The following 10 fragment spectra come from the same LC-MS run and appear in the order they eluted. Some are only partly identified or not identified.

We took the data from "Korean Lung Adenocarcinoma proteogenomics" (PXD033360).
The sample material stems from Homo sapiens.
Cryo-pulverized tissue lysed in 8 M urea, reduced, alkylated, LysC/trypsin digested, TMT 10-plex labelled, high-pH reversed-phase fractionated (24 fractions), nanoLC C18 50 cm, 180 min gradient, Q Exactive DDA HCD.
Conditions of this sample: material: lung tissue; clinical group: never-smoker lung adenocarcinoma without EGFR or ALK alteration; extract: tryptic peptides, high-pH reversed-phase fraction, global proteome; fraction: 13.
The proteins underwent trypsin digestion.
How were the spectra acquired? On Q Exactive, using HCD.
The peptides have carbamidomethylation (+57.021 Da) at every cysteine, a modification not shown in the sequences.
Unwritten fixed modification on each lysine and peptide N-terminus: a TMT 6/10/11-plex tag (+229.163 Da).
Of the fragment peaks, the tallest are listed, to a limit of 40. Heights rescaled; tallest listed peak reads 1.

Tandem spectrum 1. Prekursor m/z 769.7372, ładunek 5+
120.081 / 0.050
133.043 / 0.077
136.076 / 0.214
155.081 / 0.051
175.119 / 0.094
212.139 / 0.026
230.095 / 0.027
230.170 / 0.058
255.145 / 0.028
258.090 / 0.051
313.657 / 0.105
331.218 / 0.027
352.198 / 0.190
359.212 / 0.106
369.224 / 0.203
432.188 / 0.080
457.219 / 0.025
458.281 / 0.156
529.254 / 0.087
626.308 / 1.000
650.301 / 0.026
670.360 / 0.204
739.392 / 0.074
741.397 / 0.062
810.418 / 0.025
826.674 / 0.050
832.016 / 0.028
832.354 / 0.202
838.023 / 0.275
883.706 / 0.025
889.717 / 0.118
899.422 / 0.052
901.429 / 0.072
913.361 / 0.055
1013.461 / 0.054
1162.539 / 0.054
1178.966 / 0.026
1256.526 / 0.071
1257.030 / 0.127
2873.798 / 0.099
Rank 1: EVPDACFNHNGEHRCENTDPGYNCLPCPPR isolated at M+3, favoured, 75% / EVPDACFNHN[+0.9840]GEHRCENTDPGYNCLPCPPR isolated at M+2, outside chance, 15%
Species: Homo sapiens
Marked peaks (first sequence):
120.081 / 0.050 "immonium F"
133.043 / 0.077 "immonium C(cam)"
136.076 / 0.214 "immonium Y"
155.081 / 0.051 "int. PG"
175.119 / 0.094 "y1"
212.139 / 0.026 "n/a"
230.095 / 0.027 "int. PC-CO"
230.170 / 0.058 "intact tag"
255.145 / 0.028 "y2-NH3"
258.090 / 0.051 "int. PC"
313.657 / 0.105 "y5++"
331.218 / 0.027 "a1"
352.198 / 0.190 "y3-NH3"
359.212 / 0.106 "b1"
369.224 / 0.203 "y3"
432.188 / 0.080 "int. PGYN"
457.219 / 0.025 "n/a"
458.281 / 0.156 "b2"
529.254 / 0.087 "y4"
626.308 / 1.000 "y5"
650.301 / 0.026 "b9++"
670.360 / 0.204 "b4"
739.392 / 0.074 "y6"
741.397 / 0.062 "b5"
810.418 / 0.025 "n/a"
826.674 / 0.050 "n/a"
832.016 / 0.028 "n/a"
832.354 / 0.202 "n/a"
838.023 / 0.275 "b19+++"
883.706 / 0.025 "n/a"
889.717 / 0.118 "n/a"
899.422 / 0.052 "y7"
901.429 / 0.072 "b6"
913.361 / 0.055 "n/a"
1013.461 / 0.054 "y8"
1162.539 / 0.054 "b8"
1178.966 / 0.026 "n/a"
1256.526 / 0.071 "b19++"
1257.030 / 0.127 "b19++ iso1"
2873.798 / 0.099 "n/a"

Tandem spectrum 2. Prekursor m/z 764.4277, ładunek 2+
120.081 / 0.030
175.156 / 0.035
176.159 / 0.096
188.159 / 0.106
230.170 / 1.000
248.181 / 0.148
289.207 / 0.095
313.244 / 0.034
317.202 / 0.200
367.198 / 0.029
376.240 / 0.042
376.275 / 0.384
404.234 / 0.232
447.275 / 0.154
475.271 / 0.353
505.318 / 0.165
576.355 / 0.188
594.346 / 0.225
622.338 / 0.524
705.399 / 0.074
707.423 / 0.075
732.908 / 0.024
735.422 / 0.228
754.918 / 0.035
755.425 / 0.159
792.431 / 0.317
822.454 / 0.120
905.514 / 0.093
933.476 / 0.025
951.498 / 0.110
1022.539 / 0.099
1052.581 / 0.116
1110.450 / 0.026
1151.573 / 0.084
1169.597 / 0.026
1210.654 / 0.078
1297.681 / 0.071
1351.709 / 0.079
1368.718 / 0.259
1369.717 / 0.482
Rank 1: SSAFISEAEK isolated at M+1, secure, 99%
Species: Homo sapiens
Marked peaks:
120.081 / 0.030 "immonium F"
175.156 / 0.035 "n/a"
176.159 / 0.096 "n/a"
188.159 / 0.106 "n/a"
230.170 / 1.000 "intact tag"
248.181 / 0.148 "n/a"
289.207 / 0.095 "a1"
313.244 / 0.034 "n/a"
317.202 / 0.200 "b1"
367.198 / 0.029 "n/a"
376.240 / 0.042 "a2"
376.275 / 0.384 "y1"
404.234 / 0.232 "b2"
447.275 / 0.154 "a3"
475.271 / 0.353 "b3"
505.318 / 0.165 "y2"
576.355 / 0.188 "y3"
594.346 / 0.225 "a4"
622.338 / 0.524 "b4"
705.399 / 0.074 "y4"
707.423 / 0.075 "a5"
732.908 / 0.024 "n/a"
735.422 / 0.228 "b5"
754.918 / 0.035 "precursor-H2O++"
755.425 / 0.159 "precursor-H2O++ iso1"
792.431 / 0.317 "y5"
822.454 / 0.120 "b6"
905.514 / 0.093 "y6"
933.476 / 0.025 "n/a"
951.498 / 0.110 "b7"
1022.539 / 0.099 "b8"
1052.581 / 0.116 "y7"
1110.450 / 0.026 "n/a"
1151.573 / 0.084 "b9"
1169.597 / 0.026 "n/a"
1210.654 / 0.078 "y9"
1297.681 / 0.071 "n/a"
1351.709 / 0.079 "n/a"
1368.718 / 0.259 "n/a"
1369.717 / 0.482 "n/a"

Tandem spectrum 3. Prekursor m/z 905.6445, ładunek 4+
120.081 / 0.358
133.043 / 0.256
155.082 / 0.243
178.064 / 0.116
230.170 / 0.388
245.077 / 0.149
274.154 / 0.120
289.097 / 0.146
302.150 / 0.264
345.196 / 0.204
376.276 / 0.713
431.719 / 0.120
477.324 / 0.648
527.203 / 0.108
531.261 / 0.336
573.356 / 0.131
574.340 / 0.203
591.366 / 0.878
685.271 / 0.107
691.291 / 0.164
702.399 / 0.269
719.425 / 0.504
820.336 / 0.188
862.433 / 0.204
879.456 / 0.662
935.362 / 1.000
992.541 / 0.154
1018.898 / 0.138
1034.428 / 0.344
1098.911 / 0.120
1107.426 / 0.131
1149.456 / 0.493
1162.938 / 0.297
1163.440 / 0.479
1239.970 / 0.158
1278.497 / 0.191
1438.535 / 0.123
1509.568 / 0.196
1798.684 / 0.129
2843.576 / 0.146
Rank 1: DGECEDVDECAMGTHTCQPGFLCQNTK isolated at M+2, secure, 99%
Species: Homo sapiens
Marked peaks:
120.081 / 0.358 "immonium F"
133.043 / 0.256 "immonium C(cam)"
155.082 / 0.243 "int. PG"
178.064 / 0.116 "n/a"
230.170 / 0.388 "intact tag"
245.077 / 0.149 "int. ED"
274.154 / 0.120 "n/a"
289.097 / 0.146 "int. CQ"
302.150 / 0.264 "int. PGF"
345.196 / 0.204 "b1"
376.276 / 0.713 "y1"
431.719 / 0.120 "y5-NH3++"
477.324 / 0.648 "y2"
527.203 / 0.108 "int. HTCQ"
531.261 / 0.336 "b3"
573.356 / 0.131 "y3-H2O"
574.340 / 0.203 "y3-NH3"
591.366 / 0.878 "y3"
685.271 / 0.107 "n/a"
691.291 / 0.164 "b4"
702.399 / 0.269 "y4-NH3"
719.425 / 0.504 "y4"
820.336 / 0.188 "b5"
862.433 / 0.204 "y5-NH3"
879.456 / 0.662 "y5"
935.362 / 1.000 "b6"
992.541 / 0.154 "y6"
1018.898 / 0.138 "b16++"
1034.428 / 0.344 "b7"
1098.911 / 0.120 "b17++"
1107.426 / 0.131 "n/a"
1149.456 / 0.493 "b8"
1162.938 / 0.297 "b18++"
1163.440 / 0.479 "b18++ iso1"
1239.970 / 0.158 "b20++"
1278.497 / 0.191 "b9"
1438.535 / 0.123 "b10"
1509.568 / 0.196 "b11"
1798.684 / 0.129 "b14"
2843.576 / 0.146 "n/a"

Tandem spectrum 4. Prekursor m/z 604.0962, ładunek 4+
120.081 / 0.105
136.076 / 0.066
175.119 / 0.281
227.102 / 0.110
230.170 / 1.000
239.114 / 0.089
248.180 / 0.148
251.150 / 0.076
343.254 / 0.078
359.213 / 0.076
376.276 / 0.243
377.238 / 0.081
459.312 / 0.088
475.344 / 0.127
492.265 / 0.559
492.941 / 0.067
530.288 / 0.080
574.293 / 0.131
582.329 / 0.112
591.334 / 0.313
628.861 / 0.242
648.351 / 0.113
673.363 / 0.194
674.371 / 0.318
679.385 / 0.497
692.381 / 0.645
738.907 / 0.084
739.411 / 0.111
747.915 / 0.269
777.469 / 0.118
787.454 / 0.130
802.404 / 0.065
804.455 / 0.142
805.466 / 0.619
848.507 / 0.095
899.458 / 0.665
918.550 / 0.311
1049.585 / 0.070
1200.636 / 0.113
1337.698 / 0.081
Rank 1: FDVTLLHTKPEVAAQER isolated at M+1, secure, 99%
Species: Homo sapiens
Marked peaks:
120.081 / 0.105 "immonium F"
136.076 / 0.066 "n/a"
175.119 / 0.281 "y1"
227.102 / 0.110 "int. PE"
230.170 / 1.000 "intact tag"
239.114 / 0.089 "int. HT"
248.180 / 0.148 "n/a"
251.150 / 0.076 "int. LH"
343.254 / 0.078 "n/a"
359.213 / 0.076 "n/a"
376.276 / 0.243 "n/a"
377.238 / 0.081 "b1"
459.312 / 0.088 "int. TK"
475.344 / 0.127 "n/a"
492.265 / 0.559 "b2"
492.941 / 0.067 "n/a"
530.288 / 0.080 "n/a"
574.293 / 0.131 "y5"
582.329 / 0.112 "n/a"
591.334 / 0.313 "b3"
628.861 / 0.242 "y9++"
648.351 / 0.113 "n/a"
673.363 / 0.194 "y6"
674.371 / 0.318 "b4-H2O"
679.385 / 0.497 "y10++"
692.381 / 0.645 "b4"
738.907 / 0.084 "y11-H2O++"
739.411 / 0.111 "y11-H2O++ iso1"
747.915 / 0.269 "y11++"
777.469 / 0.118 "a5"
787.454 / 0.130 "b5-H2O"
802.404 / 0.065 "y7"
804.455 / 0.142 "y12++"
805.466 / 0.619 "b5"
848.507 / 0.095 "n/a"
899.458 / 0.665 "y8"
918.550 / 0.311 "b6"
1049.585 / 0.070 "n/a"
1200.636 / 0.113 "n/a"
1337.698 / 0.081 "n/a"

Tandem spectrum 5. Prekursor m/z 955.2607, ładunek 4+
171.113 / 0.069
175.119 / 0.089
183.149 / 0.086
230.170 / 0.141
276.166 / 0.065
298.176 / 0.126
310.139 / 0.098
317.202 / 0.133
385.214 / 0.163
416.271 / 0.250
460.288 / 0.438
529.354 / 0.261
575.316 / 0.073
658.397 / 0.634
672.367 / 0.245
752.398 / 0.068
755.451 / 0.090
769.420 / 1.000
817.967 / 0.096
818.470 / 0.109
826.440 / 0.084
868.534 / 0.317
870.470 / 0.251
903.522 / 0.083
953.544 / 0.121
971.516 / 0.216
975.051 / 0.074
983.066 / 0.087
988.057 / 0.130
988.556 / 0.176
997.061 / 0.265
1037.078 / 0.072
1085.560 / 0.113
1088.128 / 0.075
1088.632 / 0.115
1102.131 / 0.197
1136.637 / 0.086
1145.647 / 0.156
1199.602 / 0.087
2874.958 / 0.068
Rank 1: SVIEPLPVTPTRDVATSPISPTENNTTPPDALTR isolated at M+2, secure, 98%
Species: Homo sapiens
Marked peaks:
171.113 / 0.069 "int. VA"
175.119 / 0.089 "y1"
183.149 / 0.086 "n/a"
230.170 / 0.141 "intact tag"
276.166 / 0.065 "y2"
298.176 / 0.126 "int. PVT"
310.139 / 0.098 "int. PPD"
317.202 / 0.133 "b1"
385.214 / 0.163 "y7++"
416.271 / 0.250 "b2"
460.288 / 0.438 "y4"
529.354 / 0.261 "b3"
575.316 / 0.073 "y5"
658.397 / 0.634 "b4"
672.367 / 0.245 "y6"
752.398 / 0.068 "y7-NH3"
755.451 / 0.090 "b5"
769.420 / 1.000 "y7"
817.967 / 0.096 "b13++"
818.470 / 0.109 "b13++ iso1"
826.440 / 0.084 "n/a"
868.534 / 0.317 "b6"
870.470 / 0.251 "y8"
903.522 / 0.083 "n/a"
953.544 / 0.121 "b16++"
971.516 / 0.216 "y9"
975.051 / 0.074 "n/a"
983.066 / 0.087 "n/a"
988.057 / 0.130 "b17-H2O++"
988.556 / 0.176 "b17-NH3++"
997.061 / 0.265 "b17++"
1037.078 / 0.072 "b18-NH3++"
1085.560 / 0.113 "y10"
1088.128 / 0.075 "n/a"
1088.632 / 0.115 "n/a"
1102.131 / 0.197 "b19++"
1136.637 / 0.086 "b20-H2O++"
1145.647 / 0.156 "b20++"
1199.602 / 0.087 "y11"
2874.958 / 0.068 "n/a"

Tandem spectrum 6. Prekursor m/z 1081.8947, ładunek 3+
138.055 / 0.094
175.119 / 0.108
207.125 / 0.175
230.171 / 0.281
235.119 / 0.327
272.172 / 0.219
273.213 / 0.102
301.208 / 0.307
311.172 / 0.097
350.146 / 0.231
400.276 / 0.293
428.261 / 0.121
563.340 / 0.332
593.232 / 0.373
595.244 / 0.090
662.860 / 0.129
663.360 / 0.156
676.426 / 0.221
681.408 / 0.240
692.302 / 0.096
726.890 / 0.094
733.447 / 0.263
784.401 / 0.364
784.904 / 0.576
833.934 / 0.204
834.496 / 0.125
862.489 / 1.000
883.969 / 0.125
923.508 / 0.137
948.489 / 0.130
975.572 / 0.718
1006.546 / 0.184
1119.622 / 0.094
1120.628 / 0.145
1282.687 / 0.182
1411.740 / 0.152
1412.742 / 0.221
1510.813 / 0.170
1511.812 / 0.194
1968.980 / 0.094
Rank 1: AVYLGELPHDQDVVEYIM[+15.9949]NQPNVVPR isolated at M+3, secure, 99%
Species: Homo sapiens
Marked peaks:
138.055 / 0.094 "n/a"
175.119 / 0.108 "y1"
207.125 / 0.175 "int. PH-CO"
230.171 / 0.281 "intact tag"
235.119 / 0.327 "int. PH"
272.172 / 0.219 "y2"
273.213 / 0.102 "a1"
301.208 / 0.307 "b1"
311.172 / 0.097 "int. PNV"
350.146 / 0.231 "int. PHD"
400.276 / 0.293 "b2"
428.261 / 0.121 "n/a"
563.340 / 0.332 "b3"
593.232 / 0.373 "int. PHDQD"
595.244 / 0.090 "n/a"
662.860 / 0.129 "b10++"
663.360 / 0.156 "b10++ iso1"
676.426 / 0.221 "b4"
681.408 / 0.240 "y6"
692.302 / 0.096 "int. PHDQDV"
726.890 / 0.094 "b11++"
733.447 / 0.263 "b5"
784.401 / 0.364 "b12++"
784.904 / 0.576 "b12++ iso1"
833.934 / 0.204 "b13++"
834.496 / 0.125 "a6"
862.489 / 1.000 "b6"
883.969 / 0.125 "n/a"
923.508 / 0.137 "y8"
948.489 / 0.130 "n/a"
975.572 / 0.718 "b7"
1006.546 / 0.184 "y9-CH4SO"
1119.622 / 0.094 "y10-CH4SO"
1120.628 / 0.145 "y10-CH4SO iso1"
1282.687 / 0.182 "y11-CH4SO"
1411.740 / 0.152 "y12-CH4SO"
1412.742 / 0.221 "y12-CH4SO iso1"
1510.813 / 0.170 "y13-CH4SO"
1511.812 / 0.194 "y13-CH4SO iso1"
1968.980 / 0.094 "n/a"

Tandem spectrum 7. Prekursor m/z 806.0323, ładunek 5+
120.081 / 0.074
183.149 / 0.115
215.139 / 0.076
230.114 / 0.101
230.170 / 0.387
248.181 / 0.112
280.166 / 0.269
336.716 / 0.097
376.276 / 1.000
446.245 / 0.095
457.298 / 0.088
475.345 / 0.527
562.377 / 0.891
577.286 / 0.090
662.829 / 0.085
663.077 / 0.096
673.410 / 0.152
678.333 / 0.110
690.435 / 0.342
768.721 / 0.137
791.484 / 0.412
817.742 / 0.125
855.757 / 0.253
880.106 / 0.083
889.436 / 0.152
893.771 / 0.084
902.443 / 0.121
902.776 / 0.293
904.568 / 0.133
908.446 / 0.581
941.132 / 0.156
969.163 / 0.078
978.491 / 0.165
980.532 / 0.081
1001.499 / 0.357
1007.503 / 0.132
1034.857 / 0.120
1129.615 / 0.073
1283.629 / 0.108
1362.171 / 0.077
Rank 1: SEMTPEELQKREEEEFNTGPLSVLTQSVK isolated at M+3, probable, 95%
Species: Homo sapiens
Marked peaks:
120.081 / 0.074 "immonium F"
183.149 / 0.115 "n/a"
215.139 / 0.076 "int. LT"
230.114 / 0.101 "int. TQ"
230.170 / 0.387 "intact tag"
248.181 / 0.112 "n/a"
280.166 / 0.269 "n/a"
336.716 / 0.097 "y4-H2O++"
376.276 / 1.000 "y1"
446.245 / 0.095 "b2"
457.298 / 0.088 "n/a"
475.345 / 0.527 "y2"
562.377 / 0.891 "y3"
577.286 / 0.090 "b3"
662.829 / 0.085 "n/a"
663.077 / 0.096 "n/a"
673.410 / 0.152 "y4-NH3"
678.333 / 0.110 "b4"
690.435 / 0.342 "y4"
768.721 / 0.137 "b15+++"
791.484 / 0.412 "y5"
817.742 / 0.125 "b16+++"
855.757 / 0.253 "b17+++"
880.106 / 0.083 "n/a"
889.436 / 0.152 "b18+++"
893.771 / 0.084 "n/a"
902.443 / 0.121 "n/a"
902.776 / 0.293 "n/a"
904.568 / 0.133 "y6"
908.446 / 0.581 "b19+++"
941.132 / 0.156 "n/a"
969.163 / 0.078 "n/a"
978.491 / 0.165 "b21+++"
980.532 / 0.081 "y16-H2O++"
1001.499 / 0.357 "n/a"
1007.503 / 0.132 "b22+++"
1034.857 / 0.120 "n/a"
1129.615 / 0.073 "n/a"
1283.629 / 0.108 "n/a"
1362.171 / 0.077 "b19++"

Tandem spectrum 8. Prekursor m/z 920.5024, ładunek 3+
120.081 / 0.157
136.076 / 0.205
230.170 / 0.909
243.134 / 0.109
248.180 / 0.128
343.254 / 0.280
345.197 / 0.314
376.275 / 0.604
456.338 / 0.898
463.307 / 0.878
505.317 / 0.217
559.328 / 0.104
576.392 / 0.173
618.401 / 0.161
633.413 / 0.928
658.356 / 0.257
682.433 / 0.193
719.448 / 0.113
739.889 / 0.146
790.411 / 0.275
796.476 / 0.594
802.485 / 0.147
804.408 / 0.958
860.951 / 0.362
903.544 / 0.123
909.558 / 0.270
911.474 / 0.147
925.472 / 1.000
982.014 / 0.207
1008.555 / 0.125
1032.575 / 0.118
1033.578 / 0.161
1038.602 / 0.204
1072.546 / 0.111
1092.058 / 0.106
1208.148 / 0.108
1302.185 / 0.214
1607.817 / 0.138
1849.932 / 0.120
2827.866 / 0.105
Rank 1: DITGLREATEYEIELYGISK isolated at M+1, secure, 99%
Species: Homo sapiens
Marked peaks:
120.081 / 0.157 "n/a"
136.076 / 0.205 "immonium Y"
230.170 / 0.909 "intact tag"
243.134 / 0.109 "int. EI"
248.180 / 0.128 "n/a"
343.254 / 0.280 "n/a"
345.197 / 0.314 "b1"
376.275 / 0.604 "y1"
456.338 / 0.898 "n/a"
463.307 / 0.878 "y2"
505.317 / 0.217 "n/a"
559.328 / 0.104 "b3"
576.392 / 0.173 "y3"
618.401 / 0.161 "n/a"
633.413 / 0.928 "y4"
658.356 / 0.257 "b10++"
682.433 / 0.193 "n/a"
719.448 / 0.113 "n/a"
739.889 / 0.146 "b11++"
790.411 / 0.275 "n/a"
796.476 / 0.594 "y5"
802.485 / 0.147 "n/a"
804.408 / 0.958 "b12++"
860.951 / 0.362 "b13++"
903.544 / 0.123 "n/a"
909.558 / 0.270 "y6"
911.474 / 0.147 "n/a"
925.472 / 1.000 "b14++"
982.014 / 0.207 "b15++"
1008.555 / 0.125 "n/a"
1032.575 / 0.118 "n/a"
1033.578 / 0.161 "n/a"
1038.602 / 0.204 "y7"
1072.546 / 0.111 "n/a"
1092.058 / 0.106 "b17++"
1208.148 / 0.108 "n/a"
1302.185 / 0.214 "n/a"
1607.817 / 0.138 "b12"
1849.932 / 0.120 "b14"
2827.866 / 0.105 "n/a"

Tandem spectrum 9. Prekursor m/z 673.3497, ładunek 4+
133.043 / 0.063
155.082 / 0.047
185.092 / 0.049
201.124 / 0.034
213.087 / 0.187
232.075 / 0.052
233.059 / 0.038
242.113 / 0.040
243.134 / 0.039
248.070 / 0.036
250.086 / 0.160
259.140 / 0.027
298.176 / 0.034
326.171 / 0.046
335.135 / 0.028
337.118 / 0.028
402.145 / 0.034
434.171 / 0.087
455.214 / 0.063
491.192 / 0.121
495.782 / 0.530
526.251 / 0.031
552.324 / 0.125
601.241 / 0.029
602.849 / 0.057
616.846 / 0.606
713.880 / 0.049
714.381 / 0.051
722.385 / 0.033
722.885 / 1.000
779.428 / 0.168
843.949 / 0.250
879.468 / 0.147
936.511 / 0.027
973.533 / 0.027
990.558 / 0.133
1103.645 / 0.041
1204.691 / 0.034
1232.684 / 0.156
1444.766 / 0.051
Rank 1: RFQTIDIEPDIEALLSQGPSCA isolated at M+1, secure, 99%
Species: Homo sapiens
Marked peaks:
133.043 / 0.063 "immonium C(cam)"
155.082 / 0.047 "int. GP"
185.092 / 0.049 "int. PS"
201.124 / 0.034 "int. LS"
213.087 / 0.187 "int. PD"
232.075 / 0.052 "y2-H2O"
233.059 / 0.038 "n/a"
242.113 / 0.040 "int. GPS"
243.134 / 0.039 "int. IE"
248.070 / 0.036 "int. SC"
250.086 / 0.160 "y2"
259.140 / 0.027 "n/a"
298.176 / 0.034 "n/a"
326.171 / 0.046 "int. PDI"
335.135 / 0.028 "n/a"
337.118 / 0.028 "y3"
402.145 / 0.034 "int. GPSC"
434.171 / 0.087 "y4"
455.214 / 0.063 "int. DIEP"
491.192 / 0.121 "y5"
495.782 / 0.530 "b6++"
526.251 / 0.031 "int. PDIEA"
552.324 / 0.125 "b7++"
601.241 / 0.029 "y6-H2O"
602.849 / 0.057 "n/a"
616.846 / 0.606 "b8++"
713.880 / 0.049 "b10-H2O++"
714.381 / 0.051 "b10-H2O++ iso1"
722.385 / 0.033 "n/a"
722.885 / 1.000 "b10++"
779.428 / 0.168 "b11++"
843.949 / 0.250 "b12++"
879.468 / 0.147 "b13++"
936.511 / 0.027 "n/a"
973.533 / 0.027 "b6-NH3"
990.558 / 0.133 "b6"
1103.645 / 0.041 "b7"
1204.691 / 0.034 "a8"
1232.684 / 0.156 "b8"
1444.766 / 0.051 "b10"

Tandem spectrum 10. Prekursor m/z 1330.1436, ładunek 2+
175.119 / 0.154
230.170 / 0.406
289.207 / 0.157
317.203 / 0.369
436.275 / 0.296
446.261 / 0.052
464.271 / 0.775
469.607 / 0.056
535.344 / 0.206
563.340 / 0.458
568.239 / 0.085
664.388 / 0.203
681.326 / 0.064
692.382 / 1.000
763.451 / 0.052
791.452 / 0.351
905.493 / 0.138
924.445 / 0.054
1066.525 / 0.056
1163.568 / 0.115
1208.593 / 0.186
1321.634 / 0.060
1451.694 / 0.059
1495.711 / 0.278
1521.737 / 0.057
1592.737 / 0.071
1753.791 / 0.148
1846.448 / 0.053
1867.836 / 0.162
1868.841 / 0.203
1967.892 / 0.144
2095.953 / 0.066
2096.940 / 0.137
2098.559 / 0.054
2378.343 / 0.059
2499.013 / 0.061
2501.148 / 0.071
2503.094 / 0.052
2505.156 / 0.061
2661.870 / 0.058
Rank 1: SFVEVNEEGTEAAAATAAIMMMR isolated at M+1, secure, 99%
Species: Homo sapiens
Marked peaks:
175.119 / 0.154 "y1"
230.170 / 0.406 "intact tag"
289.207 / 0.157 "a1"
317.203 / 0.369 "b1"
436.275 / 0.296 "a2"
446.261 / 0.052 "b2-H2O"
464.271 / 0.775 "b2"
469.607 / 0.056 "n/a"
535.344 / 0.206 "a3"
563.340 / 0.458 "b3"
568.239 / 0.085 "y4"
664.388 / 0.203 "a4"
681.326 / 0.064 "y5"
692.382 / 1.000 "b4"
763.451 / 0.052 "a5"
791.452 / 0.351 "b5"
905.493 / 0.138 "b6"
924.445 / 0.054 "y8"
1066.525 / 0.056 "y10"
1163.568 / 0.115 "b8"
1208.593 / 0.186 "y12"
1321.634 / 0.060 "b10"
1451.694 / 0.059 "n/a"
1495.711 / 0.278 "y15"
1521.737 / 0.057 "b12"
1592.737 / 0.071 "n/a"
1753.791 / 0.148 "y17"
1846.448 / 0.053 "n/a"
1867.836 / 0.162 "y18"
1868.841 / 0.203 "y18 iso1"
1967.892 / 0.144 "n/a"
2095.953 / 0.066 "y20"
2096.940 / 0.137 "y20 iso1"
2098.559 / 0.054 "n/a"
2378.343 / 0.059 "n/a"
2499.013 / 0.061 "n/a"
2501.148 / 0.071 "n/a"
2503.094 / 0.052 "n/a"
2505.156 / 0.061 "n/a"
2661.870 / 0.058 "n/a"